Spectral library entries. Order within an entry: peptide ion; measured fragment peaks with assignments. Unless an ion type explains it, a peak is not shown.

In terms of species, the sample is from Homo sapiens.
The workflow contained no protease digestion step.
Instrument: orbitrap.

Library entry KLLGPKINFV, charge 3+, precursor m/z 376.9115
```
732.5087,32 b7-H2O
637.4376,36 b6
600.3517,29 int PKINF
509.3452,60 b5
492.3223,64 b5-NH3
491.3350,56 b5-H2O
432.7881,31 b8^2
424.2732,91 b8-NH3^2
412.2928,65 b4
395.2670,26 b4-NH3
355.2727,119 b3
337.2608,67 b3-H2O
327.2751,25 a3
283.1773,43 int GPK
265.1582,41 y2
242.1871,66 b2
225.1600,41 b2-NH3
224.1771,51 b2-H2O
155.0825,27 int GP
120.0815,999 imm F
118.0867,393 y1
101.1081,37 a1
86.0974,507 imm L/I
84.0818,614 imm K-NH3
```
Chance of being right: 0.99

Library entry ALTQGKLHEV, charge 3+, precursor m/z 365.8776
```
911.4921,289 y8
893.4891,107 y8-H2O
793.4282,354 y7-NH3
792.4377,31 y7-H2O
682.3902,396 y6
664.3793,42 y6-H2O
625.3679,36 y5
512.7971,36 y9^2
503.7848,37 y9-H2O^2
497.2750,74 y4
436.2688,115 int GKLH
405.7275,45 y7^2
396.7239,119 y7-H2O^2
384.1882,203 y3
380.1922,81 int LHE
267.1103,45 int HE
251.1508,91 int LH
230.1145,178 int TQ
215.1402,47 int LT
212.1031,49 int TQ-H2O
187.1447,91 int LT-CO
185.1291,136 b2
157.1341,774 a2
118.0869,51 y1
110.0721,164 imm H
102.0557,63 imm E
101.0718,63 imm Q
86.0971,999 imm L/I
84.0817,131 imm K-NH3
84.0452,88 imm E-H2O
```
Chance of being right: 0.99

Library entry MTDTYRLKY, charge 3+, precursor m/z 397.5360
```
1042.5255,87 y8-NH3
958.5030,256 y7
940.4867,97 y7-H2O
843.4739,694 y6
742.4260,415 y5
579.3643,189 y4
562.3419,67 y4-NH3
561.3524,292 y4-H2O
536.2460,83 int DTYR
530.2817,150 y8^2
521.2780,115 y8-H2O^2
479.7548,208 y7^2
422.2404,232 y6^2
421.2202,74 int TYR
318.1310,56 int TDT
205.1011,157 a2
182.0817,417 y1
136.0763,847 imm Y
104.0535,999 imm M
86.0971,309 imm L/I
84.0815,337 imm K-NH3
```
Chance of being right: 0.99